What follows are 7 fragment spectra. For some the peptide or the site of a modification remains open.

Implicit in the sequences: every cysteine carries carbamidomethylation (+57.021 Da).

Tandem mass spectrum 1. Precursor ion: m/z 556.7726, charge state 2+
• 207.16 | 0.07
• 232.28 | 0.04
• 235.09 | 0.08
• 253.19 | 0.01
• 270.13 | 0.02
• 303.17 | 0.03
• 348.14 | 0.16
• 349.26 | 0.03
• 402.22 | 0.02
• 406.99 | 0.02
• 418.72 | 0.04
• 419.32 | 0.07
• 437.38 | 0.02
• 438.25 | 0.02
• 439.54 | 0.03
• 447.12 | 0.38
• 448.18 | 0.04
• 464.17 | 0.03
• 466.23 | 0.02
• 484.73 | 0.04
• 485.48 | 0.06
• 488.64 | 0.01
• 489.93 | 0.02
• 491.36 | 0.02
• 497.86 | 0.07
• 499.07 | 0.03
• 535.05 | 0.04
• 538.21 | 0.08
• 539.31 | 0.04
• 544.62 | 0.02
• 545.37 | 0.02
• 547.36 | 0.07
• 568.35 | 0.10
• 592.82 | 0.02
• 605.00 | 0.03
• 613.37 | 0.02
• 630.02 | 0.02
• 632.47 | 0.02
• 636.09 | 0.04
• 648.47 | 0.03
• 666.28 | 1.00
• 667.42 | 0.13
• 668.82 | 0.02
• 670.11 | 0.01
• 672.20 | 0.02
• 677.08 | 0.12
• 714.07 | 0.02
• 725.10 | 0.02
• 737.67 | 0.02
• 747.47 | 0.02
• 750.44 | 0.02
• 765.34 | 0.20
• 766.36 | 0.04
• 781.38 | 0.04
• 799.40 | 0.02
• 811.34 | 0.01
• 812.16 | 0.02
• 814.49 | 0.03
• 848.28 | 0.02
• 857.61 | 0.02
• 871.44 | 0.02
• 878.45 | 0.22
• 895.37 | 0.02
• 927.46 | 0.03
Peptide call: AYLVPS[Phospho]PSAK [90%] or AYLVPSPS[Phospho]AK [5%]
Theoretical neutral mass: 1111.5315 Da; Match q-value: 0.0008; Observed mass: 1111.531 Da
Explained peaks (best match): 207.16 a2, 235.09 b2, 348.14 b3, 402.22 y4, 419.32 a4, 447.12 b4, 448.18 b4 13C, 568.35 y6-H3PO4, 613.37 b6-H3PO4, 666.28 y6, 765.34 y7, 766.36 y7 13C, 878.45 y8, 895.37 b8

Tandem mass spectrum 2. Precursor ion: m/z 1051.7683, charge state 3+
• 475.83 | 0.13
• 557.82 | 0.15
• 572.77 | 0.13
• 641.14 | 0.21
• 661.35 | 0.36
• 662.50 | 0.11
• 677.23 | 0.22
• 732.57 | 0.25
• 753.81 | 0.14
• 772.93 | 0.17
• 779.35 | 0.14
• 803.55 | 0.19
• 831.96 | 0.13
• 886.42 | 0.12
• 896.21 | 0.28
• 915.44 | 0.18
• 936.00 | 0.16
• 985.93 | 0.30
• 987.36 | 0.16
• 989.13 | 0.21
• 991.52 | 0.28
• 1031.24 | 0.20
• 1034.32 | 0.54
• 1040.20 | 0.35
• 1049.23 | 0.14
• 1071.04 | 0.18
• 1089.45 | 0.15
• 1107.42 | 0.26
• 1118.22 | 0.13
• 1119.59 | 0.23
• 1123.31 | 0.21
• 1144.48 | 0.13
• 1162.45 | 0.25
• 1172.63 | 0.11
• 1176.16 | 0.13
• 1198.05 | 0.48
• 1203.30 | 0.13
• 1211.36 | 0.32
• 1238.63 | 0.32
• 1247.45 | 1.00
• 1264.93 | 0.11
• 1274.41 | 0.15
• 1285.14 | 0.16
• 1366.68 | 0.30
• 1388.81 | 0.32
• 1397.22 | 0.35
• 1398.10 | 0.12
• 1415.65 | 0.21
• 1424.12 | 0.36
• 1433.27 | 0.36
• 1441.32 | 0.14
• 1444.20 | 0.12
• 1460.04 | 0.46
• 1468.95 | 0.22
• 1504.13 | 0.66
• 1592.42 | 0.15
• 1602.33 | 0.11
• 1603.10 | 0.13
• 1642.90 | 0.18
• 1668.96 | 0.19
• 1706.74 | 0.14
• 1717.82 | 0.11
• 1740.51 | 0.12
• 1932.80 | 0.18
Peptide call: QQVLES[Phospho]ETEEEETEES[Phospho]EALAAAETAAAK [50%] or QQVLES[Phospho]ETEEEET[Phospho]EESEALAAAETAAAK [25%] or QQVLESET[Phospho]EEEETEES[Phospho]EALAAAETAAAK [10%]
Observed mass: 3152.283 Da
Explained peaks (best match): 661.35 y7, 662.50 y7 13C, 732.57 y8, 772.93 y16-H3PO4 2+, 803.55 y9, 886.42 y17 2+, 936.00 b15 2+, 987.36 y11, 1031.24 y20-H3PO4 2+, 1107.42 b9-NH3, 1119.59 b18 2+, 1162.45 b20-H3PO4 2+, 1176.16 b19 2+, 1198.05 b21-H3PO4 2+, 1211.36 b20 2+, 1247.45 b21 2+, 1388.81 b24-H2O 2+, 1397.22 b24 2+, 1424.12 b25-H2O 2+, 1433.27 b25 2+, 1468.95 b26 2+, 1504.13 b27 2+, 1642.90 y16

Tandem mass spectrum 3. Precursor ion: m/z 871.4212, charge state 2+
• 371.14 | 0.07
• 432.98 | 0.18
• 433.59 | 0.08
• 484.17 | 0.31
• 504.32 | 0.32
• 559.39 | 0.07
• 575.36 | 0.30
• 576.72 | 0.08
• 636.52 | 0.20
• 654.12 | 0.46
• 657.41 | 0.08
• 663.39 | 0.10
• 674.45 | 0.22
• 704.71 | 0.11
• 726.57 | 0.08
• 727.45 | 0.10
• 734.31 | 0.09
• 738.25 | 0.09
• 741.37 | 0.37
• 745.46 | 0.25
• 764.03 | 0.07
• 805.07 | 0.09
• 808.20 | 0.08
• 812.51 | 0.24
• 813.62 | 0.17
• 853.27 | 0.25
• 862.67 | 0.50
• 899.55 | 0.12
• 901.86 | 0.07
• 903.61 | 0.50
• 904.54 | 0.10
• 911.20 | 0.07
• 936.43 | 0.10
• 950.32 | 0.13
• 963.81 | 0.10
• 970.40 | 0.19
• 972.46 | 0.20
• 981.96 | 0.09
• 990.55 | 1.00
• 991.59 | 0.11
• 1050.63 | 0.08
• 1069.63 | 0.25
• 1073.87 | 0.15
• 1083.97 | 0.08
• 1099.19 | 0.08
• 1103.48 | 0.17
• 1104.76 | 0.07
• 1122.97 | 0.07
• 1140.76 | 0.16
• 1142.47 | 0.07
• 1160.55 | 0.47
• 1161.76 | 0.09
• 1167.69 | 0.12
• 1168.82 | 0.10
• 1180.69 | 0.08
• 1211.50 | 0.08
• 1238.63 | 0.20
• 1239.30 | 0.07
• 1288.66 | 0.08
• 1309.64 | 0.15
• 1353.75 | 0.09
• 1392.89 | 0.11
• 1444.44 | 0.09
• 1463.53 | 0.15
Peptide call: T[Phospho]ASELGLSASAVAATAGGK [60%] or TAS[Phospho]ELGLSASAVAATAGGK [40%]
Observed mass: 1740.828 Da
Explained peaks (best match): 371.14 b4-H3PO4, 484.17 b5-H3PO4, 504.32 y6, 575.36 y7, 657.41 y8-NH3, 674.45 y8, 727.45 y9-H2O, 734.31 b7-H2O, 741.37 b8-H3PO4, 745.46 y9, 812.51 b9-H3PO4, 862.67 precursor-H2O 2+, 899.55 b10-H3PO4, 903.61 y11, 904.54 y11 13C, 990.55 y12, 991.59 y12 13C, 1050.63 b11-H2O, 1069.63 b12-H3PO4, 1140.76 b13-H3PO4, 1160.55 y14, 1167.69 b12, 1168.82 b12 13C, 1238.63 b13, 1309.64 b14

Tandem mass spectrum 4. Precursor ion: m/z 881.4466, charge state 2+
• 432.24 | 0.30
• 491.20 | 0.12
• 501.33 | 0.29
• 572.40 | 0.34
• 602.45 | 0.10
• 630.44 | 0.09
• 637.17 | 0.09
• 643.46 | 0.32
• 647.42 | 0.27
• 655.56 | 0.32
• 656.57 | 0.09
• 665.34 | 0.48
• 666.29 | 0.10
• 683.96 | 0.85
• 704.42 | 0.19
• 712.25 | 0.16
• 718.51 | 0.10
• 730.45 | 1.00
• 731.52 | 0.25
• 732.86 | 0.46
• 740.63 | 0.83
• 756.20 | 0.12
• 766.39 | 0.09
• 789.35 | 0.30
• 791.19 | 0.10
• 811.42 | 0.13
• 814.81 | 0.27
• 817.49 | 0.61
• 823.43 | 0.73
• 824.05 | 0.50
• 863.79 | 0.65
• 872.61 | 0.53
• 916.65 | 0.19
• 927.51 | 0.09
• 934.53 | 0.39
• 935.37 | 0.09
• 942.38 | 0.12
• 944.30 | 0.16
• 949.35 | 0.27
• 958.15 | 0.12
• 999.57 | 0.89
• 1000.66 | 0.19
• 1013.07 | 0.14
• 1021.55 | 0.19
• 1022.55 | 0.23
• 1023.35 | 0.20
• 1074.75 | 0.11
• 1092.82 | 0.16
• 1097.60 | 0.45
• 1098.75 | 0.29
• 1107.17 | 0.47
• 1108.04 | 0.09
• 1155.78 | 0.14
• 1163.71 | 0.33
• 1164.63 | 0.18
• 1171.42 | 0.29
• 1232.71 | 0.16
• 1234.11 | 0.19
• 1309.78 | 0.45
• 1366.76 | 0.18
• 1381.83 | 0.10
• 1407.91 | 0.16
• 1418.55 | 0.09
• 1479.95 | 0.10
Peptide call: SPLGPGGVGLVSAAS[Phospho]GSLR [75%] or SPLGPGGVGLVSAASGS[Phospho]LR [20%]
Observed mass: 1760.879 Da
Explained peaks (best match): 432.24 y4, 491.20 b6-H2O, 501.33 y5-H3PO4, 572.40 y6-H3PO4, 643.46 y7-H3PO4, 647.42 b8-H2O, 665.34 b8, 666.29 b8 13C, 683.96 y16-H3PO4 2+, 704.42 y15 2+ or b9-H2O, 730.45 y8-H3PO4, 731.52 y8-H3PO4 13C, 732.86 y16 2+, 740.63 y17-H3PO4 2+, 789.35 y17 2+ or y18-H3PO4 2+, 811.42 y8-NH3, 817.49 b10-H2O, 872.61 precursor-H2O 2+, 927.51 y9, 934.53 b11, 935.37 b11 13C, 999.57 y11-H3PO4, 1000.66 y11-H3PO4 13C, 1021.55 b12, 1097.60 y11, 1098.75 y11 13C, 1163.71 b14, 1164.63 b14 13C, 1232.71 b15-H3PO4, 1309.78 y15-H3PO4, 1366.76 y16-H3PO4

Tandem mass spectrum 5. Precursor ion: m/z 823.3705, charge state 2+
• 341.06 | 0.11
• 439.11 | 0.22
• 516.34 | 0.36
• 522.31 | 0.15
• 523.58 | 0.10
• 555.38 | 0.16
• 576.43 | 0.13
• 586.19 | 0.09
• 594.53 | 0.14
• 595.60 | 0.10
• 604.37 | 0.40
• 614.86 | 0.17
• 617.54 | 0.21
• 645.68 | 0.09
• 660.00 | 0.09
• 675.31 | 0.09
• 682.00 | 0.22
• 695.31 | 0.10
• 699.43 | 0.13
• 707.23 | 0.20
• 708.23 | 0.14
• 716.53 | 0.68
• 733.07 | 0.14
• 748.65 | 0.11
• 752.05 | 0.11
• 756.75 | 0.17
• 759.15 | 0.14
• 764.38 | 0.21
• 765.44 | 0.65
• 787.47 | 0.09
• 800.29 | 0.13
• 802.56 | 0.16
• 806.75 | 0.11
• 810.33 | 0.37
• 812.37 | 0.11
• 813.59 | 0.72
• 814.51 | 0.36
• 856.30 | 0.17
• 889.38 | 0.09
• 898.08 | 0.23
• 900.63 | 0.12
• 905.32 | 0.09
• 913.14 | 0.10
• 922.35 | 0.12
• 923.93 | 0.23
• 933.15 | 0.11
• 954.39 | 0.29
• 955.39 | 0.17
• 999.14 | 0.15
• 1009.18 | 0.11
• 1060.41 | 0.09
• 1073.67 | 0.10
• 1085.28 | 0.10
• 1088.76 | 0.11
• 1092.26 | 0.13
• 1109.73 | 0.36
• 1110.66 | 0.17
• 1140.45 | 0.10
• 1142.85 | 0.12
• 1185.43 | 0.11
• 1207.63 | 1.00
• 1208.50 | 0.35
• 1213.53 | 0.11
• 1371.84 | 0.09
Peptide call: GLST[Phospho]PGVS[Phospho]GITGAAAAR [65%] or GLS[Phospho]TPGVS[Phospho]GITGAAAAR [30%]
Observed mass: 1644.726 Da
Explained peaks (best match): 341.06 b4-H3PO4, 439.11 b4, 516.34 y6, 604.37 y13 2+, 617.54 y7, 787.47 y9, 954.39 y10, 955.39 y10 13C, 1109.73 y13-H3PO4, 1207.63 y13, 1208.50 y13 13C

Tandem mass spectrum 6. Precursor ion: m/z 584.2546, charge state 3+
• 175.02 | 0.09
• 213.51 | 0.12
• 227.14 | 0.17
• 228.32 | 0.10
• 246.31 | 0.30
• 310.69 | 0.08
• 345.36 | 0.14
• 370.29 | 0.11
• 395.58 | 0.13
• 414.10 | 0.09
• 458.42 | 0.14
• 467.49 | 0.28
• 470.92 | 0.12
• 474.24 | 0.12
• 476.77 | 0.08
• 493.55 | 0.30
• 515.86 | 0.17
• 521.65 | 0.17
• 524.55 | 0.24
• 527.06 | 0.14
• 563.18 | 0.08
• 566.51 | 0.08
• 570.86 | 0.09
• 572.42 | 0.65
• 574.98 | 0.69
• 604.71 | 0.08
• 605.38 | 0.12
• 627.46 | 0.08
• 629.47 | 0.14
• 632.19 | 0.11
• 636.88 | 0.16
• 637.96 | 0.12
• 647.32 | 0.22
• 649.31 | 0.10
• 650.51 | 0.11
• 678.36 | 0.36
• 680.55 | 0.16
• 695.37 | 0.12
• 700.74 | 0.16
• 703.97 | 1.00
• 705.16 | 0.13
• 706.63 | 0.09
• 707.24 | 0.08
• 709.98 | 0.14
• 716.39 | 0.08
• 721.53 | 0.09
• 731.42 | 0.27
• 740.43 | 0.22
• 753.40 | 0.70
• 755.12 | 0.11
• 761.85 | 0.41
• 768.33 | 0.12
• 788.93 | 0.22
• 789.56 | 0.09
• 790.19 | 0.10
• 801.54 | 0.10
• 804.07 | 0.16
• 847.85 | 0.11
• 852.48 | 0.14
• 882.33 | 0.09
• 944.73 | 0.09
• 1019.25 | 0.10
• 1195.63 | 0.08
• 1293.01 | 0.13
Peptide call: SM[Oxidation]GSTLGS[Phospho]SGGGAM[Oxidation]LVAR [60%] or SM[Oxidation]GST[Phospho]LGSSGGGAM[Oxidation]LVAR [20%] or SM[Oxidation]GSTLGSS[Phospho]GGGAM[Oxidation]LVAR [10%]
Observed mass: 1749.742 Da
Explained peaks (best match): 175.02 y1, 246.31 y2, 345.36 y3, 458.42 y4, 605.38 y5, 647.32 b14 2+, 650.51 b7, 703.97 b15 2+, 709.98 y16-H3PO4 2+, 716.39 y7-NH3, 753.40 b16 2+, 788.93 b17 2+, 1195.63 b14-H3PO4

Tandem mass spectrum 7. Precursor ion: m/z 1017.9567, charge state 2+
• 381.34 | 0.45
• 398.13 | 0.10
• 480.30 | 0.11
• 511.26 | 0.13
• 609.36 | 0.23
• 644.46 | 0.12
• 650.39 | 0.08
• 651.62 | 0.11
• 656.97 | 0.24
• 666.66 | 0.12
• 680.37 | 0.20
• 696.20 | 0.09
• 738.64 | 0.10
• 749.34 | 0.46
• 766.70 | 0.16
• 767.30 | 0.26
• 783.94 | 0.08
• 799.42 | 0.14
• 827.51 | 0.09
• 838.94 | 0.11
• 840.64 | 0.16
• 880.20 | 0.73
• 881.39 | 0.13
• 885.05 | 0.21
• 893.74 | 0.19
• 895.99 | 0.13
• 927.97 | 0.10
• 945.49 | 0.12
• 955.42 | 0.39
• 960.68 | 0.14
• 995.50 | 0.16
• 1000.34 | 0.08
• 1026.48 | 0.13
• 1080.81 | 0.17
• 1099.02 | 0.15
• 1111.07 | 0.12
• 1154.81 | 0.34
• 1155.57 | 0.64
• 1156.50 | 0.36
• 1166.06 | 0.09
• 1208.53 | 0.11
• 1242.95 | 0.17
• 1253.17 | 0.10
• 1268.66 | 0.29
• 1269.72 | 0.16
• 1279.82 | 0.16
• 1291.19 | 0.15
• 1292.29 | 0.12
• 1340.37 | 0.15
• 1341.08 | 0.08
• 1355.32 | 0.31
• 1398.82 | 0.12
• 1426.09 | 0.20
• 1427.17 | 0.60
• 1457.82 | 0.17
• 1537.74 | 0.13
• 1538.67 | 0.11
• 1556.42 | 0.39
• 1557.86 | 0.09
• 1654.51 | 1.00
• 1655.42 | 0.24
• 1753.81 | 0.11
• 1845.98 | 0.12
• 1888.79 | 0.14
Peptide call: [Acetyl]-SQAS[Phospho]LSALEAQM[Oxidation]AEVYAK [70%] or [Acetyl]-S[Phospho]QASLSALEAQM[Oxidation]AEVYAK [20%]
Observed mass: 2033.899 Da
Explained peaks (best match): 381.34 y3, 398.13 b4-H3PO4, 480.30 y4, 511.26 b5-H3PO4, 609.36 y5 or b5, 680.37 y6, 696.20 b6, 749.34 b7-H2O, 767.30 b7, 827.51 y7, 840.64 y16-H3PO4 2+, 880.20 b8, 881.39 b8 13C, 955.42 y8, 1026.48 y9, 1155.57 y10, 1156.50 y10 13C, 1208.53 b11, 1268.66 y11, 1269.72 y11 13C, 1355.32 b12, 1457.82 b14-H3PO4, 1537.74 b14-H2O, 1654.51 b15, 1655.42 b15 13C, 1888.79 b17

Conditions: Phosphopeptide-enriched digests of Chlamydomonas cells analysed by LC-MS/MS on an LTQ Orbitrap. Conditions of this sample: organism: Chlamydomonas reinhardtii; material: cells; genotype: tar1-1 mutant; medium: photoautotrophic, nitrogen-deficient, air with 5% CO2. Protease: trypsin. Instrument = LTQ Orbitrap. Expect fragment mass errors of up to 0.5 m/z.